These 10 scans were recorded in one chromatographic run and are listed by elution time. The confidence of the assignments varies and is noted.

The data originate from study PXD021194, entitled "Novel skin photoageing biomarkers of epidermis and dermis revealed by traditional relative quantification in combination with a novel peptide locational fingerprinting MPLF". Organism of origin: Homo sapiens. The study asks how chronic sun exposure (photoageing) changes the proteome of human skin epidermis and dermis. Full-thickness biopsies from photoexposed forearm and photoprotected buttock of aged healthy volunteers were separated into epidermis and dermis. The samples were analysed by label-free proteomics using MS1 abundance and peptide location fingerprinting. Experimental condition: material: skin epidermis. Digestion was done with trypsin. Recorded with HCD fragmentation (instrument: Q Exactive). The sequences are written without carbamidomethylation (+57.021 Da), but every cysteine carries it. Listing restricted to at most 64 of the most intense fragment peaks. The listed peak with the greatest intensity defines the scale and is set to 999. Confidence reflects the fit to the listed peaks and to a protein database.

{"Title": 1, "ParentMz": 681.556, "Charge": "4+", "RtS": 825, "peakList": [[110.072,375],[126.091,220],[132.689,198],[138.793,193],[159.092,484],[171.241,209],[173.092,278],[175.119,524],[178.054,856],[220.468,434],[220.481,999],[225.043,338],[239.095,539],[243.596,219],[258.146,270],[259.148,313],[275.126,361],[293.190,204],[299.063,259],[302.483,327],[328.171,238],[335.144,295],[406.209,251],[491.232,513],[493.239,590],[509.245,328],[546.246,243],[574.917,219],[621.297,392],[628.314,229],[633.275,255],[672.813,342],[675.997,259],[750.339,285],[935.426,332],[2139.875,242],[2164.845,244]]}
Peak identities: 175.12 is y1, 406.21 is y4, 493.24 is y5, 621.30 is y6, 750.34 is y7, 935.43 is y9, 275.13 is b2, 546.25 is b5, 633.28 is b6, 110.07 is H immonium, 159.09 is W immonium
Candidates:
1. HHEAASWADSSRHSQ(deam)VGQEQSSGSR as its M+1 isotope 85%
Chemical formula: C109H164N40O43 | Taxon: Homo sapiens

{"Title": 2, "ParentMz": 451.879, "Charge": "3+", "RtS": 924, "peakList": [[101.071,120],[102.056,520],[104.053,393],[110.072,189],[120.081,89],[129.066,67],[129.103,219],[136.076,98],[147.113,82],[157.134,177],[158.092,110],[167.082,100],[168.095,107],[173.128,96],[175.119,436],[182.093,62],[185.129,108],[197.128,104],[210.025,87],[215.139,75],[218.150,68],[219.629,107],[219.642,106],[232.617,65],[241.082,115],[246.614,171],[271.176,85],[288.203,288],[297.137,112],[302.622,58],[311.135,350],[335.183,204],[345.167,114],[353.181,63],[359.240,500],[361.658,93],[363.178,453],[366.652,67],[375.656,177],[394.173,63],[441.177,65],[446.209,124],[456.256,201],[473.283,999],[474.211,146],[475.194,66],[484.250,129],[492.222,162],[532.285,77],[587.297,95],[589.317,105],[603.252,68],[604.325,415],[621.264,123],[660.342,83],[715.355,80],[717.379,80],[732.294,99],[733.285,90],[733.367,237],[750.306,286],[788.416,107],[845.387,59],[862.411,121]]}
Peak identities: 175.12 is y1, 288.20 is y2, 359.24 is y3, 473.28 is y4, 604.33 is y5, 733.37 is y6, 862.41 is y7, 363.18 is b3, 182.09 is b3^2+, 492.22 is b4, 246.61 is b4^2+, 621.26 is b5, 311.14 is b5^2+, 750.31 is b6, 375.66 is b6^2+, 441.18 is b7^2+, 158.09 is y1-NH3, 271.18 is y2-NH3, 456.26 is y4-NH3, 587.30 is y5-NH3, 715.36 is y6-H2O, 845.39 is y7-NH3, 345.17 is b3-H2O, 474.21 is b4-H2O, 475.19 is b4-NH3, 603.25 is b5-H2O, 302.62 is b5-NH3^2+, 732.29 is b6-H2O, 733.29 is b6-NH3, 366.65 is b6-H2O^2+, 335.18 is a3, 157.13 is int. AL-CO, 185.13 is int. AL, 102.06 is E immonium, 104.05 is M immonium, 110.07 is H immonium
Candidates:
1. KN(-nh3)HEEEMNALR 60%

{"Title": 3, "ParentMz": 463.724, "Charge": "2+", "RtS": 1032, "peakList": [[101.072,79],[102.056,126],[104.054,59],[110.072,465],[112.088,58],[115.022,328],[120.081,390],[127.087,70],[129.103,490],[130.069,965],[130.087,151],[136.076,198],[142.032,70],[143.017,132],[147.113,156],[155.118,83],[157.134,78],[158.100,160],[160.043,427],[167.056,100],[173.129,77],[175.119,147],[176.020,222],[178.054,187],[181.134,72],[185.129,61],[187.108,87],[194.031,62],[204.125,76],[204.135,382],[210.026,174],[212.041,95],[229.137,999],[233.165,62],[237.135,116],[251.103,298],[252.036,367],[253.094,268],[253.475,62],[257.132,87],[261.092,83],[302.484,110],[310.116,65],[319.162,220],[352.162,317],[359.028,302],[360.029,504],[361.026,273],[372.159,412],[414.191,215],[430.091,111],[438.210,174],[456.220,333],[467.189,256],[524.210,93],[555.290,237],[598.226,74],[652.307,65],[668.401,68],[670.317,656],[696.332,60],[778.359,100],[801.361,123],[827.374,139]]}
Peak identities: 147.11 is y1, 204.14 is y2, 319.16 is y3, 456.22 is y4, 555.29 is y5, 670.32 is y6, 801.36 is y7, 257.13 is b2, 372.16 is b3, 129.10 is y1-H2O, 130.09 is y1-NH3, 187.11 is y2-NH3, 438.21 is y4-H2O, 652.31 is y6-H2O, 229.14 is a2, 310.12 is int. HDG, 352.16 is int. DVH, 467.19 is int. DVHD, 104.05 is M immonium, 110.07 is H immonium
Candidates:
1. (+26)-VMDVHDGK 80%

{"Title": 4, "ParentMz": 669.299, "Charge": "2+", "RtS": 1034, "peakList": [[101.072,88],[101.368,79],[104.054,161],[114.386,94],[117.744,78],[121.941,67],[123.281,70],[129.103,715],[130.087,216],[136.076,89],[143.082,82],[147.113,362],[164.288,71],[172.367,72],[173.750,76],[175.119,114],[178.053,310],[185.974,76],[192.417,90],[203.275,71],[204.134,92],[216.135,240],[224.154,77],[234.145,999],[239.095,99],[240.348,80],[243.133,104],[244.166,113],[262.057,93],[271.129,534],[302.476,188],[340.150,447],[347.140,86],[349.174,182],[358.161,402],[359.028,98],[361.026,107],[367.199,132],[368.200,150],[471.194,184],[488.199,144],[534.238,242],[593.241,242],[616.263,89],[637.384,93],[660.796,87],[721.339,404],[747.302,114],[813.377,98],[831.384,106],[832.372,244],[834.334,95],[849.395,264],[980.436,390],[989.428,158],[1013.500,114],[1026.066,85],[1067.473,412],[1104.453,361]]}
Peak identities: 147.11 is y1, 234.15 is y2, 349.17 is y3, 593.24 is y5, 721.34 is y6, 849.40 is y7, 980.44 is y8, 1067.47 is y9, 534.24 is y9^2+, 271.13 is b2, 358.16 is b3, 989.43 is b8, 1104.45 is b9, 129.10 is y1-H2O, 130.09 is y1-NH3, 216.14 is y2-H2O, 831.38 is y7-H2O, 832.37 is y7-NH3, 340.15 is b3-H2O, 471.19 is b4-H2O, 243.13 is a2, 347.14 is int. SMQ, 488.20 is int. KEDD, 101.07 is Q immonium, 104.05 is M immonium
Candidates:
1. (fo)-EISMQKEDDSK 90%
Chemical formula: C53H88N14O24S | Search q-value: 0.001 | Taxon: Homo sapiens

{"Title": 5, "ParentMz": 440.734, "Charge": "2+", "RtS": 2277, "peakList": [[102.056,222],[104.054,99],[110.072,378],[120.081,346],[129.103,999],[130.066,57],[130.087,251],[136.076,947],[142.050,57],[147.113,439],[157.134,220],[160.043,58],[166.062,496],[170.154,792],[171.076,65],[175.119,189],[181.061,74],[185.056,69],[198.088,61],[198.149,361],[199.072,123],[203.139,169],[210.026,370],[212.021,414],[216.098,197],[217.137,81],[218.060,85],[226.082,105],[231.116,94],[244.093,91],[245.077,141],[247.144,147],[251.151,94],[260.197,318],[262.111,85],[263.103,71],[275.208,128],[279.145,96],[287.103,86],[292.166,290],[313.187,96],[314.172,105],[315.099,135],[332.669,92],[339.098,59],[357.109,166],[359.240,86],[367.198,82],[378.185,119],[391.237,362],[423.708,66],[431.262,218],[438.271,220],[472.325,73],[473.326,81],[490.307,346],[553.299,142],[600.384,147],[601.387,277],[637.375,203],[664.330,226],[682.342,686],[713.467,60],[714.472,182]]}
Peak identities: 147.11 is y1, 260.20 is y2, 391.24 is y3, 490.31 is y4, 637.38 is y5, 244.09 is b2, 129.10 is y1-H2O, 130.09 is y1-NH3, 226.08 is b2-H2O, 216.10 is a2, 378.19 is int. FVM, 102.06 is E immonium, 104.05 is M immonium, 120.08 is F immonium
Candidates:
1. NEFVMLK 99%
Chemical formula: C40H65N9O11S | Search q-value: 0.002 | Taxon: Homo sapiens | Termini: one end was not made by the enzyme

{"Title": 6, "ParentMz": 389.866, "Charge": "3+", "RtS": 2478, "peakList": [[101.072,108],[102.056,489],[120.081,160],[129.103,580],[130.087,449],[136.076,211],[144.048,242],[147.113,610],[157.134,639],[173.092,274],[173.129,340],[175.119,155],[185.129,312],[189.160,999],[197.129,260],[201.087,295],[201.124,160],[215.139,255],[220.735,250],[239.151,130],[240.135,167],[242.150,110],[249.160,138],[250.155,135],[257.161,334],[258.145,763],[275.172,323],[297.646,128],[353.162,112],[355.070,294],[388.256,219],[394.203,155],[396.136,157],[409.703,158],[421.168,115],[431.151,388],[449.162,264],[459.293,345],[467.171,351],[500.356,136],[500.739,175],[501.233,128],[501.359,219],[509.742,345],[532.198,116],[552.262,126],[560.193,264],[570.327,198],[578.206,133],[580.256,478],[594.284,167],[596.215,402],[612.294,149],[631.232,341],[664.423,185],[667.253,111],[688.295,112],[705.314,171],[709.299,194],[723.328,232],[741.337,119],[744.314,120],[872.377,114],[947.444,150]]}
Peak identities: 147.11 is y1, 275.17 is y2, 388.26 is y3, 459.29 is y4, 741.34 is y6, 185.13 is b2, 580.26 is b5, 709.30 is b6, 129.10 is y1-H2O, 130.09 is y1-NH3, 257.16 is y2-H2O, 258.15 is y2-NH3, 570.33 is y5-H2O, 723.33 is y6-H2O, 157.13 is a2, 552.26 is a5, 396.14 is int. ELE(al), 467.17 is int. AELE(al), 101.07 is Q immonium, 102.06 is E immonium
Candidates:
1. LAELEEALQK + an aluminium ion in place of three protons (+23.958 Da) (site open) 90%
Taxon: Homo sapiens

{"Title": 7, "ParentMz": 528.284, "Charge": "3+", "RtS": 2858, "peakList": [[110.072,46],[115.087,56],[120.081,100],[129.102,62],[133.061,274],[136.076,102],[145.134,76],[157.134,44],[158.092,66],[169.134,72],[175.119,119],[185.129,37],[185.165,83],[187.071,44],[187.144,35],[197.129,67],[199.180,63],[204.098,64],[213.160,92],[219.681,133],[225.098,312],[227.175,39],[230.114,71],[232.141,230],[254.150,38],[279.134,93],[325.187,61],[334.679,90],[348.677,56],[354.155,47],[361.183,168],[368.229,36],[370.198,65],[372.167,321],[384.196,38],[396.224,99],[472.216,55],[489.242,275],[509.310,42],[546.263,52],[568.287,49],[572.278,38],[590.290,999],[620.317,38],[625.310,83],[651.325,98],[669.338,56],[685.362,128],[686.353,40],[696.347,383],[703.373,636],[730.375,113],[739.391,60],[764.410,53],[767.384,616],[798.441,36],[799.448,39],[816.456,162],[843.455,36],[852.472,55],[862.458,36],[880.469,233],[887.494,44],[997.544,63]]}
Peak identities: 175.12 is y1, 232.14 is y2, 361.18 is y3, 489.24 is y4, 590.29 is y5, 703.37 is y6, 816.46 is y7, 887.49 is y8, 225.10 is b2, 372.17 is b3, 568.29 is b5, 625.31 is b6, 696.35 is b7, 348.68 is b7^2+, 767.38 is b8, 384.20 is b8^2+, 880.47 is b9, 158.09 is y1-NH3, 472.22 is y4-NH3, 572.28 is y5-H2O, 685.36 is y6-H2O, 686.35 is y6-NH3, 798.44 is y7-H2O, 997.54 is y10-H2O, 354.16 is b3-H2O, 862.46 is b9-H2O, 739.39 is a8, 852.47 is a9, 157.13 is int. AL-CO, 169.13 is int. PV-CO, 185.13 is int. AL, 187.07 is int. EG, 197.13 is int. PV, 199.18 is int. LL-CO, 227.18 is int. LL, 230.11 is int. TQ, 254.15 is int. PVG, 325.19 is int. PVGA, 396.22 is int. PVGAA, 509.31 is int. PVGAAL, 110.07 is H immonium, 120.08 is F immonium
Candidates:
1. SHFPVGAALLTQEGR 99%
Chemical formula: C70H111N21O21 | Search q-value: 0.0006 | Taxon: Homo sapiens | Termini: one end was not made by the enzyme

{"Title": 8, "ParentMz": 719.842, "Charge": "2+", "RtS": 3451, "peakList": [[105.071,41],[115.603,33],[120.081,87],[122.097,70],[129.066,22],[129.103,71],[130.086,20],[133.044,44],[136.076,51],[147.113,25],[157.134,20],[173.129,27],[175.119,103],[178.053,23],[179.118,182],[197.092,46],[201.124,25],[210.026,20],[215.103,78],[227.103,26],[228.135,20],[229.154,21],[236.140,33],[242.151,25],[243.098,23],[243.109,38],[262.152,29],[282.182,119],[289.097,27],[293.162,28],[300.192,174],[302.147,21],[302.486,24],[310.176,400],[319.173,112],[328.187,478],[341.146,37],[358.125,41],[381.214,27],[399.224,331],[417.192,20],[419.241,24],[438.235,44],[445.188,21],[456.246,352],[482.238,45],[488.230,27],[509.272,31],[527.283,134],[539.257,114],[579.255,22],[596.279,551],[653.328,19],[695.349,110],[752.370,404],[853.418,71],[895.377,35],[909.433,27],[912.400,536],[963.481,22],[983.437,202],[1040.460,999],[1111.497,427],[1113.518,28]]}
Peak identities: 175.12 is y1, 262.15 is y2, 319.17 is y3, 482.24 is y4, 539.26 is y5, 596.28 is y6, 695.35 is y7, 752.37 is y8, 912.40 is y9, 983.44 is y10, 1040.46 is y11, 1111.50 is y12, 215.10 is b2, 328.19 is b3, 399.22 is b4, 456.25 is b5, 527.28 is b6, 302.15 is y3-NH3, 579.26 is y6-NH3, 895.38 is y9-NH3, 197.09 is b2-H2O, 310.18 is b3-H2O, 381.21 is b4-H2O, 438.24 is b5-H2O, 509.27 is b6-H2O, 300.19 is a3, 129.07 is int. AG, 173.13 is int. SL-CO, 201.12 is int. SL, 242.15 is int. LAG, 289.10 is int. GAC, 133.04 is C(cam) immonium, 136.08 is Y immonium
Candidates:
1. (fo)-VSLAGACGVGGYGSR 90%
Chemical formula: C59H95N19O21S | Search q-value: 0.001 | Taxon: Homo sapiens

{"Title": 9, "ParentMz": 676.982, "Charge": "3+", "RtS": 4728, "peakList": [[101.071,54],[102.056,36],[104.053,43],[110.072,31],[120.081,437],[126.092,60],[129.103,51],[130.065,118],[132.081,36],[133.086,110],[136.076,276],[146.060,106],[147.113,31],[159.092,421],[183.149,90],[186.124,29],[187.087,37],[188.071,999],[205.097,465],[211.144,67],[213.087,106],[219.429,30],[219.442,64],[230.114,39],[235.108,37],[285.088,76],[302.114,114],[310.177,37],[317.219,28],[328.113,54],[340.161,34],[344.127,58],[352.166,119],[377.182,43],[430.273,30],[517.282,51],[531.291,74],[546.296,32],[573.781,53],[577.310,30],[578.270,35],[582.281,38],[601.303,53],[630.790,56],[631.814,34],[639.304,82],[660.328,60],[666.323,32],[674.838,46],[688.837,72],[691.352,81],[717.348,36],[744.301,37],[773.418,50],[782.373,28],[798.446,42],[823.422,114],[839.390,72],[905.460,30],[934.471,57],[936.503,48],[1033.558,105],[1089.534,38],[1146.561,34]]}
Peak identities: 205.10 is y1, 352.17 is y2, 340.16 is b3, 578.27 is b5, 691.35 is b6, 934.47 is b8, 1146.56 is b10, 573.78 is b10^2+, 639.30 is b11^2+, 688.84 is b12^2+, 839.39 is b14^2+, 187.09 is y1-H2O, 630.79 is b11-NH3^2+, 328.11 is int. DPD, 344.13 is int. PDM, 577.31 is int. PQTHL, 744.30 is int. PDMVWD, 101.07 is Q immonium, 104.05 is M immonium, 110.07 is H immonium, 120.08 is F immonium, 159.09 is W immonium
Candidates:
1. NPQTHLKDPDMVWDFW 99%
Chemical formula: C94H129N23O26S | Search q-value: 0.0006 | Termini: one end was not made by the enzyme

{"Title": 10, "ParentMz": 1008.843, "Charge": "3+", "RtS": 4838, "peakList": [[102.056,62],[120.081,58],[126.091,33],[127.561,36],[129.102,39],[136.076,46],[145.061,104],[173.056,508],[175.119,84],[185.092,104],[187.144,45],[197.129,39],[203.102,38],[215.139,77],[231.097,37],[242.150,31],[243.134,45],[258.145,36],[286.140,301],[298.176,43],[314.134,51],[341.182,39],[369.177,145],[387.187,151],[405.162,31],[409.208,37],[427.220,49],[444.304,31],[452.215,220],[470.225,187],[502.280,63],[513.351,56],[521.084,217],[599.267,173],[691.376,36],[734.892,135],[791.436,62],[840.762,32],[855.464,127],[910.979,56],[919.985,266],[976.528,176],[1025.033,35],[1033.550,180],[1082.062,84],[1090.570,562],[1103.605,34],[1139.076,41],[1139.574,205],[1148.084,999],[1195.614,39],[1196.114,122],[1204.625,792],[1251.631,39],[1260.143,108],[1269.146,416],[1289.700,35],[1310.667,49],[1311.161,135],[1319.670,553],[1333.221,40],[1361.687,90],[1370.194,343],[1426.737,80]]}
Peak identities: 175.12 is y1, 444.30 is y3, 502.28 is y8^2+, 691.38 is y11^2+, 734.89 is y12^2+, 791.44 is y13^2+, 855.46 is y14^2+, 919.99 is y15^2+, 976.53 is y16^2+, 1033.55 is y17^2+, 1090.57 is y18^2+, 1148.08 is y19^2+, 1204.63 is y20^2+, 1269.15 is y21^2+, 1319.67 is y22^2+, 1370.19 is y23^2+, 1426.74 is y24^2+, 173.06 is b1, 286.14 is b2, 387.19 is b3, 910.98 is y15-H2O^2+, 1025.03 is y17-NH3^2+, 1082.06 is y18-NH3^2+, 1139.08 is y19-H2O^2+, 1139.57 is y19-NH3^2+, 1195.61 is y20-H2O^2+, 1196.11 is y20-NH3^2+, 1260.14 is y21-H2O^2+, 1310.67 is y22-H2O^2+, 1311.16 is y22-NH3^2+, 1361.69 is y23-NH3^2+, 369.18 is b3-H2O, 470.23 is b4-H2O, 599.27 is b5-H2O, 145.06 is a1, 258.15 is a2, 185.09 is int. TT-H2O, 187.14 is int. LT-CO, 197.13 is int. LT-H2O, 203.10 is int. TT, 215.14 is int. LT, 231.10 is int. TE, 242.15 is int. QI, 243.13 is int. EI, 102.06 is E immonium, 136.08 is Y immonium
Candidates:
1. (carb)-ELTTEIDNNIEQISSYKSEITELRR 90%
Chemical formula: C127H210N36O49 | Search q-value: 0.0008 | Taxon: Homo sapiens